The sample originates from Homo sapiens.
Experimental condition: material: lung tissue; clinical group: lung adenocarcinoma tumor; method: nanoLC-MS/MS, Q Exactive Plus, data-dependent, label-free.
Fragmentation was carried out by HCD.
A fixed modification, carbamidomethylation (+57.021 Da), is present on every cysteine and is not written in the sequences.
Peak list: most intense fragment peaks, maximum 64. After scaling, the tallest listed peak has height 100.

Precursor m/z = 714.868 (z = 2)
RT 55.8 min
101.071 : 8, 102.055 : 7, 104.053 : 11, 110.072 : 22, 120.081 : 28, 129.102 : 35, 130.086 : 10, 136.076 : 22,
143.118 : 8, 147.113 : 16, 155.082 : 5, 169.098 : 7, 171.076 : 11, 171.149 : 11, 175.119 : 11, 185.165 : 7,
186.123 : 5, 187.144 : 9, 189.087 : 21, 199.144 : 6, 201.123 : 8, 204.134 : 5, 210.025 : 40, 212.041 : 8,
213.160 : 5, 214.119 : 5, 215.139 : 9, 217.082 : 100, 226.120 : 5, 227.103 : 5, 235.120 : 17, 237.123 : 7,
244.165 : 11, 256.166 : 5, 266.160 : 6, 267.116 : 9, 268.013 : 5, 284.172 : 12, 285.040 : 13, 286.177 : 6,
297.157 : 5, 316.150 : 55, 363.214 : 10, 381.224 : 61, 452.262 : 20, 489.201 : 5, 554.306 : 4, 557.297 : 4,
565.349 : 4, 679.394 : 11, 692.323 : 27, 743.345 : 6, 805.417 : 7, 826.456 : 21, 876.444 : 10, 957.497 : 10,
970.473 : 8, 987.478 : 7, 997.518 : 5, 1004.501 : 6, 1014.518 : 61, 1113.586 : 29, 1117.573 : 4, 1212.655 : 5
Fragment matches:
ion	m/z
y1 +K	147.11
y2 +H	284.17
y3 +P	381.22
y4 +A	452.26
y5 +I	565.35
y6 +N	679.39
y7 +F	826.46
y8 +M	957.50
y9 +G	1014.52
y10 +V	1113.59
y10^2	557.30
y11 +V	1212.66
b2 +SE	217.08
b3 +V	316.15
y1-H2O	129.10
y1-NH3	130.09
y2-H2O	266.16
y3-H2O	363.21
a2	189.09
int. AP	169.10
int. VV-CO	171.15
int. VV	199.14
int. PH	235.12
int. VVG	256.17
immonium E	102.06
immonium M	104.05
immonium H	110.07
immonium F	120.08
Best candidate: SEVVGMFNIAPHK (secure, 99%)
PTMs: none; Molecular formula: C64H101N17O18S; Bonds covered: 11 of 12; Precursor neutral mass: 1427.721 Da; Residues the ladder does not order: S1-E2